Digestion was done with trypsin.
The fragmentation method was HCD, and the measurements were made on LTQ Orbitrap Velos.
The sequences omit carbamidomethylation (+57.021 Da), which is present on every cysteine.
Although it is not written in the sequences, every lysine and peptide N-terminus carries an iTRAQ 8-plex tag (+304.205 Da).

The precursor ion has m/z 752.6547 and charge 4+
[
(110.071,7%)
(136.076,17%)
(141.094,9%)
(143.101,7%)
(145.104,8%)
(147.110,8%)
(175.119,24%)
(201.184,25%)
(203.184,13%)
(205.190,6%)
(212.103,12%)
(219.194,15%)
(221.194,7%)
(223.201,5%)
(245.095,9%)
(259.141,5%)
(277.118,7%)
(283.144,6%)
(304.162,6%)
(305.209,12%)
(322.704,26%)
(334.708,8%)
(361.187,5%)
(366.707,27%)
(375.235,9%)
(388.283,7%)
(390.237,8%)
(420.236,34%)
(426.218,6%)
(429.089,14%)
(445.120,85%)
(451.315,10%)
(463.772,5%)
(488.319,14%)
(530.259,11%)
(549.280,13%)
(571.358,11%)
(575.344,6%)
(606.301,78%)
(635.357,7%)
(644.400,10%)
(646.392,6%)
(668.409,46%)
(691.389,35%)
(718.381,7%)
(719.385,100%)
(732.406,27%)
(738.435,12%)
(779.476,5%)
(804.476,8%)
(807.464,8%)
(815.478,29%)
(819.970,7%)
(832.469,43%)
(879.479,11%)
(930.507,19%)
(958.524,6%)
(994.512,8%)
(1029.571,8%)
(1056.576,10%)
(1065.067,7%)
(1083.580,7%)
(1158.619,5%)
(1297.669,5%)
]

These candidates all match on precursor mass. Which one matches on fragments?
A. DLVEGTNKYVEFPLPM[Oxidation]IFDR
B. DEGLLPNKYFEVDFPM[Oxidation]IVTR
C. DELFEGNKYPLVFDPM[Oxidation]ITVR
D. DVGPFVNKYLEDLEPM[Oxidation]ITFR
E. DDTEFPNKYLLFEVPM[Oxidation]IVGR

DEGLLPNKYFEVDFPM[Oxidation]IVTR, option B.

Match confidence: almost certain
Peak annotations: 136.076 immonium Y, 175.119 y1, 212.103 internal PN, 245.095 internal PM[Oxidation], 259.141 y2-17, 277.118 internal FE, 305.209 tag ion, 334.708 y6-64^2, 366.707 y6^2, 375.235 y3, 420.236 b1, 488.319 y4, 549.280 b2, 571.358 y5-64, 606.301 b3, 635.357 y5, 644.400 internal PNK, 668.409 y6-64, 691.389 a4, 719.385 b4, 732.406 y6, 738.435 b8^2, 804.476 a5, 807.464 internal PNKY, 815.478 y7-64, 819.970 b9^2, 832.469 b5, 879.479 y7, 930.507 y8-64, 994.512 y8, 1029.571 y9-64, 1056.576 b13-17^2, 1065.067 b13^2, 1083.580 internal PNKYFE, 1158.619 y10-64